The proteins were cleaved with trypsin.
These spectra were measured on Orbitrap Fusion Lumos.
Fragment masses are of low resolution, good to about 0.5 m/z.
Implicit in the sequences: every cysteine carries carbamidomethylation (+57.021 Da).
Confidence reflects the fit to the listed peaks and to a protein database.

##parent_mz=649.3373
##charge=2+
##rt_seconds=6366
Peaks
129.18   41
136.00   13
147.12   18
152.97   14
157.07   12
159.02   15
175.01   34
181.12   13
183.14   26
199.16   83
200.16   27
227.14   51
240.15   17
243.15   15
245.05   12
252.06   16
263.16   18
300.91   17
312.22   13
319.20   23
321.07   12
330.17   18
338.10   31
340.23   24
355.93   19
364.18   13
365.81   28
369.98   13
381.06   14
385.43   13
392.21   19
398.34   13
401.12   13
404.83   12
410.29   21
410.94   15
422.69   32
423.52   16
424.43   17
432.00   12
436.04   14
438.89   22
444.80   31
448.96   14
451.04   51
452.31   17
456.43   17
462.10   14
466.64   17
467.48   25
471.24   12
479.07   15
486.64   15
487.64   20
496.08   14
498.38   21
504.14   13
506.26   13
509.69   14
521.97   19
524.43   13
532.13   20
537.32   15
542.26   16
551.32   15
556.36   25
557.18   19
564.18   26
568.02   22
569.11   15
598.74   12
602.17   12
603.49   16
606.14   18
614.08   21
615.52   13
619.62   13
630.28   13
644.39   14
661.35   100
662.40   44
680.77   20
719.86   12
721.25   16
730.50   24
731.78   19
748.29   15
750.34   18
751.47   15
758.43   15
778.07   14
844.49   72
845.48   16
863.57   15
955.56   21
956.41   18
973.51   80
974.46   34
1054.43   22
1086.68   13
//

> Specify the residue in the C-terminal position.
Arginine, i.e. R.

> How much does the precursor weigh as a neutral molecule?
With 1.00728 as the proton mass, (m/z − 1.00728) × 2 = 1296.660 Da.

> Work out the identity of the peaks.
Imm-Y 136.00 | y1-18 157.07 | y1 175.01 | a2 199.16 | b2 227.14 | y2-17 321.07 | y2 338.10 | y7-98^2 422.69 | y3 451.04 | y4 564.18 | y5 661.35 | y5 M+1 662.40 | y7-98 844.49 | y7-98 M+1 845.48 | y8-98 973.51 | y8-98 M+1 974.46 | y8-17 1054.43

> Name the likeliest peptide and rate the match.
1) ILENS(ph)PILYR (0.99)

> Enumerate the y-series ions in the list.
y1, y2, y3, y4 and y5.

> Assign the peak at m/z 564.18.
Peak m/z 564.18 -> y4: the last 4 residues (ILYR), charge 1+.